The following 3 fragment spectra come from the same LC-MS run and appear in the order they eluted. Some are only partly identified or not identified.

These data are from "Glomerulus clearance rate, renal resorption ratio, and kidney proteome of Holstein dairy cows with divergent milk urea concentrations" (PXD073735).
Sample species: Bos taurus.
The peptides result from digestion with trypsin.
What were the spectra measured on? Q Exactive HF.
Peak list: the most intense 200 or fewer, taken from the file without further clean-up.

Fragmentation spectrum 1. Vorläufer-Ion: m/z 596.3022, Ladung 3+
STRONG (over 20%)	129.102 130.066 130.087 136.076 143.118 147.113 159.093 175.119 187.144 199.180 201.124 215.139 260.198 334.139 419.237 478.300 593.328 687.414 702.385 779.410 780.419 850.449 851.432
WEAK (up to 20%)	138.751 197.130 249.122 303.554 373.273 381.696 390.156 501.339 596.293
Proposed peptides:
#1 LTEFMSNLAWDFAIK selected as M+1, probability 99%
Modified residues: none
Chemical formula: C84H124N18O23S
Bond coverage: 7 of 14
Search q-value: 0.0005
From protein: Acyl-CoA dehydrogenase family member 10 (LOC511425, A0AAA9TJ26)
Protein positions: 651-665
Measured neutral mass: 1785.885 Da (M+1 peak)
Matched peaks: 129.102 y(1)-H2O, 130.087 y(1)-NH3, 147.113 y(1), 159.093 imm(W), 187.144 a(2), 197.130 b(2)-H2O, 215.139 b(2), 260.198 y(2), 334.139 DFA internal, 381.696 y(6)-NH3++, 478.300 y(4), 593.328 y(5), 779.410 y(6), 780.419 y(6) isotope, 850.449 y(7)

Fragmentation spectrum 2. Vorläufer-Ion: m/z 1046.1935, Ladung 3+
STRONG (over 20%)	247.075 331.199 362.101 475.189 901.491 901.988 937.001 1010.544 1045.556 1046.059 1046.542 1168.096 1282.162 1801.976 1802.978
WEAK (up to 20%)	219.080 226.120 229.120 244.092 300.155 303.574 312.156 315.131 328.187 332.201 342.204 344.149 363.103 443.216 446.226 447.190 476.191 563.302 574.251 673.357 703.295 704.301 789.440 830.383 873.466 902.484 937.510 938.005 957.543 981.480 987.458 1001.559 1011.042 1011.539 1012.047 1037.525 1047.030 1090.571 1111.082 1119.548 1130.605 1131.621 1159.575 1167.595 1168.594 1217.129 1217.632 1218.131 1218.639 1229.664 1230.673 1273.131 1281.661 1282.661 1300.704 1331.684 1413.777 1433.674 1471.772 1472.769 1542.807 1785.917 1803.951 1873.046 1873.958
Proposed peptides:
#1 DMDLVEVNEAFAPQYLAVEKSLNLDPSK selected as M+1, probability 99%
Modified residues: none
Chemical formula: C139H219N33O47S
Bond coverage: 18 of 27
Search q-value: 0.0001
From protein: 3-ketoacyl-CoA thiolase, mitochondrial (ACAA2, Q3T0R7)
Protein positions: 313-340
Measured neutral mass: 3135.559 Da (M+1 peak)
Matched peaks: 219.080 a(2), 226.120 PQ internal, 229.120 DL internal, 244.092 NE internal, 247.075 b(2), 300.155 AVE internal, 315.131 NEA internal, 328.187 DLV internal, 331.199 y(3), 332.201 y(3) isotope, 342.204 LVE internal, 362.101 b(3), 363.103 b(3) isotope, 446.226 y(4), 447.190 a(4), 475.189 b(4), 476.191 b(4) isotope, 574.251 b(5), 673.357 y(6), 703.295 b(6), 704.301 b(6) isotope, 873.466 y(8), 901.491 y(16)++, 901.988 y(16)++ isotope, 902.484 y(16)++ 2nd isotope, 937.001 y(17)++, 937.510 y(17)++ isotope, 938.005 y(17)++ 2nd isotope, 1001.559 y(9), 1010.544 y(18)++, 1011.042 y(18)++ isotope, 1011.539 y(18)++ 2nd isotope, 1012.047 y(18)++ 3rd isotope, 1130.605 y(10), 1167.595 y(21)++, 1168.096 y(21)++ isotope, 1168.594 y(21)++ 2nd isotope, 1217.129 y(22)++, 1217.632 y(22)++ isotope, 1218.131 y(22)++ 2nd isotope, 1218.639 y(22)++ 3rd isotope, 1229.664 y(11), 1230.673 y(11) isotope, 1273.131 y(23)-NH3++, 1281.661 y(23)++, 1282.162 y(23)++ isotope, 1282.661 y(23)++ 2nd isotope, 1300.704 y(12), 1413.777 y(13), 1801.976 y(16), 1802.978 y(16) isotope

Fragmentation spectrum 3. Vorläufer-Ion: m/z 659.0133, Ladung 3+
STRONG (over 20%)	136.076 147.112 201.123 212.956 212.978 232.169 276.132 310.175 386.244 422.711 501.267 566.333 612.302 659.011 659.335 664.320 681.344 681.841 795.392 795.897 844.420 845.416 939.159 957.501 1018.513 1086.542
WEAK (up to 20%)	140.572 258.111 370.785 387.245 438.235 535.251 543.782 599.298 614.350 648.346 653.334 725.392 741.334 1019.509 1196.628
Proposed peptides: none found
Measured neutral mass: 1974.018 Da